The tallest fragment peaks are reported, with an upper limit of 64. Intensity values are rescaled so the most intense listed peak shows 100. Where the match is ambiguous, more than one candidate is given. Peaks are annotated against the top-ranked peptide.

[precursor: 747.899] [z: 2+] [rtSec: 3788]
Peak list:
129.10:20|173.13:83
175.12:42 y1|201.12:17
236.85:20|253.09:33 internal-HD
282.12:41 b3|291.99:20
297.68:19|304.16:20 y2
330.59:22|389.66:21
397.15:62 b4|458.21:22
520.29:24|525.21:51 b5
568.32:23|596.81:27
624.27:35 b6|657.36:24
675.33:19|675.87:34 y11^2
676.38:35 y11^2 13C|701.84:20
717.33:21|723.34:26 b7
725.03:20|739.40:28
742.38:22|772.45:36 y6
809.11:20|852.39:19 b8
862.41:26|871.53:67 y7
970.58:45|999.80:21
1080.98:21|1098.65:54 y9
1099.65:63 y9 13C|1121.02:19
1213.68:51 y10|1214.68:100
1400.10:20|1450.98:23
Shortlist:
- SGHDQVVELLLER, probability 0.99
Modifications: none | Matched intensity: 47% | Bonds covered: 9 of 12 | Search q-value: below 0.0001 | Source protein: Ankyrin-2 (Ank2, Q8C8R3) | Position in protein: 309-321 | Species: Mus musculus

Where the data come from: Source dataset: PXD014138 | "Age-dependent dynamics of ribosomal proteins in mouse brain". Material from Mus musculus was analysed. Conditions of this sample: strain: CD-1 IGS. Protein digestion was performed with trypsin. Spectra from Orbitrap Fusion.